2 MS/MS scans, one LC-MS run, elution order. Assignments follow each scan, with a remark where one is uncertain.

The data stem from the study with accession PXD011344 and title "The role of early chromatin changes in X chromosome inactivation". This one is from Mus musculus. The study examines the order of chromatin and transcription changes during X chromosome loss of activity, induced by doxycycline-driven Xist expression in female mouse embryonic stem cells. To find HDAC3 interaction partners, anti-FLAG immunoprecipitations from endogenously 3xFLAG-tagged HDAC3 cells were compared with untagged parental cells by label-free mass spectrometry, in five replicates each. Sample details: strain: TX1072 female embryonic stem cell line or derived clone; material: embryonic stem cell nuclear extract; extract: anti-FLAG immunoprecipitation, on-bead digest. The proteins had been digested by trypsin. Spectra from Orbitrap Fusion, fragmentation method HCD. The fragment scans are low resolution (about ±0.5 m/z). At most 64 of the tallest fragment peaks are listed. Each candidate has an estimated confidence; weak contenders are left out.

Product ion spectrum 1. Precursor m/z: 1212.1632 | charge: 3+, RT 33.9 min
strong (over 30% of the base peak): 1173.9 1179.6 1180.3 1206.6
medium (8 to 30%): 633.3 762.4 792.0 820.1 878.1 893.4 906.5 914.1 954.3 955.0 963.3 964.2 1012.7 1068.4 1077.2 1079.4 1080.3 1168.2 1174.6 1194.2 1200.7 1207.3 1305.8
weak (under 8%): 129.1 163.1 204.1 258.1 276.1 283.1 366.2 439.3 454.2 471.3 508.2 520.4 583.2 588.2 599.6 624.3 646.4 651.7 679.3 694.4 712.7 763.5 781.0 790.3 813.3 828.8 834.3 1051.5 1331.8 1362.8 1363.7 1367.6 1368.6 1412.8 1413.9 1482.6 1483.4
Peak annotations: 276.1 y2 +EK, 633.3 y5 +NNE, 762.4 y6 +E, 893.4 y7 +M, 1367.6 y11, 1482.6 y12 +D, 624.3 b6, 646.4 b11++, 792.0 b13++ +YQ, 878.1 b15++ +GD, 906.5 b16++ +G, 1012.7 b18++ +IV, 1077.2 b19++ +E, 129.1 y1-H2O, 258.1 y2-H2O, 813.3 b8-H3PO4, 828.8 b15-H3PO4++, 914.1 b17-H3PO4++, 204.1 a3, 954.3 b17-H2O++ or b17-NH3++, 963.3 b17++ or b18-H3PO4++, 1068.4 b19-NH3++ or b19-H2O++, 1179.6 parent-H3PO4+++, 1206.6 parent-H2O+++, 763.5 y6 isotope, 1368.6 y11 isotope, 1483.4 y12 isotope
Sequence: SGSS(+79.97)PKWTHDKYQGDGIVEDDEETMENNEEK - 0.75; SGS(+79.97)SPKWTHDKYQGDGIVEDDEETMENNEEK - 0.15; S(+79.97)GSSPKWTHDKYQGDGIVEDDEETMENNEEK - 0.05
These differ only in where the modification sits.
Source protein: Bcl-2-associated transcription factor 1 (Bclaf1, Q8K019)
Measured neutral mass: 3633.468 Da

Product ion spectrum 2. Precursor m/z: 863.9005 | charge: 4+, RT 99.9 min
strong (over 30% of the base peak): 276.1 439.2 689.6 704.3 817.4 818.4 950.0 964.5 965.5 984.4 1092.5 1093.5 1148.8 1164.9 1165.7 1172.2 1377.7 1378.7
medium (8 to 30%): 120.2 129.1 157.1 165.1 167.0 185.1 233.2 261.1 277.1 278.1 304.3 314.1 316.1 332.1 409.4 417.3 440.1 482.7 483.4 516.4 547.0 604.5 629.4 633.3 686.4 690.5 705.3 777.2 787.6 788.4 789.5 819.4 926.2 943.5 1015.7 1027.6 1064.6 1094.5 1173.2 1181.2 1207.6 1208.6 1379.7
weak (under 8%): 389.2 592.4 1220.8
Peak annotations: 278.1 y2 +MK, 592.4 y5 +NSI, 1207.6 y10, 604.5 y10++, 1377.7 y12 +GI, 689.6 y12++, 1015.7 y18++, 1181.2 y21++ +PSF, 304.3 b2 +FR, 633.3 b5 +CPE, 704.3 b6 +A, 817.4 b7 +L, 409.4 b7++, 964.5 b8 +F, 482.7 b8++, 1092.5 b9 +Q, 547.0 b9++, 129.1 y1-H2O, 261.1 y2-NH3, 389.2 b3-H2O, 686.4 b6-H2O, 276.1 a2, 705.3 b6 isotope, 818.4 b7 isotope, 965.5 b8 isotope, 1093.5 b9 isotope, 1378.7 y12 isotope
Sequence: FRCPEALFQPSFLGMESC(+31.99)GIHETTFNSIMK - 0.20; FRCPEALFQPSFLGM(+31.99)ESCGIHETTFNSIMK - 0.15; another sequence or form - 0.65
These differ only in where the modification sits.
Measured neutral mass: 3451.573 Da